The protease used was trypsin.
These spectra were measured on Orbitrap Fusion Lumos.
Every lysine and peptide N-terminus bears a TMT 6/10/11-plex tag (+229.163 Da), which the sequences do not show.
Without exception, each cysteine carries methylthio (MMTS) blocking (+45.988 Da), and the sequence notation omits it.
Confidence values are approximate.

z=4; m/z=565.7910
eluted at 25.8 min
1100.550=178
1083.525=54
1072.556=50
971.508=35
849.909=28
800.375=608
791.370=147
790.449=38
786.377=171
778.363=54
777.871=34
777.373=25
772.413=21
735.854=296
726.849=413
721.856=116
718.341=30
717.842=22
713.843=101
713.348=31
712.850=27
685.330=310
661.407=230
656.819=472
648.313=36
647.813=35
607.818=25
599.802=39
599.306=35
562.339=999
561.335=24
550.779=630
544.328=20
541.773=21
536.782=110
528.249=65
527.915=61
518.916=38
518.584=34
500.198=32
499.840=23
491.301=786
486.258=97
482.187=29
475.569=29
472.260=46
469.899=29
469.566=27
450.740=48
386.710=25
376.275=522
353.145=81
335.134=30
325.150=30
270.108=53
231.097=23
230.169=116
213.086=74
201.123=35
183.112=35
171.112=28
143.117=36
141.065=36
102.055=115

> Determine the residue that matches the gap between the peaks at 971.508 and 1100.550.
Here the gap is 129.042, a match for glutamate (E) with its residue mass of 129.043.

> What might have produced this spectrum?
QREEQAEPDGTEVADK
P(correct): 0.99

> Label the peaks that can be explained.
102.055 -> imm(E); 143.117 -> int VA-CO; 171.112 -> int VA; 213.086 -> int PD; 230.169 -> tag ion; 231.097 -> int TE; 270.108 -> int PDG; 376.275 -> y1; 386.710 -> b4++; 450.740 -> b5++; 486.258 -> b6++; 491.301 -> y2; 500.198 -> int PDGTE; 541.773 -> b7-H2O++; 544.328 -> y3-H2O; 550.779 -> b7++; 562.339 -> y3; 599.306 -> b8++; 599.802 -> b8++ M+1; 647.813 -> b9-H2O++; 648.313 -> b9-H2O++ M+1; 656.819 -> b9++; 661.407 -> y4; 685.330 -> b10++; 726.849 -> b11-H2O++; 735.854 -> b11++; 772.413 -> b4; 790.449 -> y5; 791.370 -> b12-H2O++; 800.375 -> b12++; 849.909 -> b13++; 971.508 -> b6; 1072.556 -> a7; 1083.525 -> b7-NH3; 1100.550 -> b7

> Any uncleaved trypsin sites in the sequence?
No cut occurred after R2, so the count is 1.

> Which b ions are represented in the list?
b4, b5, b6, b7, b8, b9, b10, b11, b12 and b13.

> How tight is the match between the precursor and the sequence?
Expected m/z 565.7919; deviation -1.6 ppm.